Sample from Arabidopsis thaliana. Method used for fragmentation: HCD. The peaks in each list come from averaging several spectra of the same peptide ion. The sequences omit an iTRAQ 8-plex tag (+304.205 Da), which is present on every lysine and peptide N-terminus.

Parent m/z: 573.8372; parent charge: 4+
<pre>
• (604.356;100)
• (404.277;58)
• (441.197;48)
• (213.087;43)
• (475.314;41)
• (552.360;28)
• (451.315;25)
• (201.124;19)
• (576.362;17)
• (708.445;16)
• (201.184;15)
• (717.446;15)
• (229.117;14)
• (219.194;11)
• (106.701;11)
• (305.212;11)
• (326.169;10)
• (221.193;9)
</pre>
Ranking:
* VAEIPDIDLSQVGVTK	90%
Elemental formula: C88[13C]14H174N24[15N]2O32
Share of listed intensity explained: 90%
Taxon: Arabidopsis thaliana
Order not fixed by the main ion series: P5-V12, G13-V14
Identified fragments: int LS (201.124); int PD (213.087); int DI (229.117); cleaved tag (305.212); int IPD (326.169); b1 (404.277); int PDID (441.197); y1 (451.315); b2 (475.314); y2 (552.360); a3 (576.362); b3 (604.356); y4 (708.445); b4 (717.446)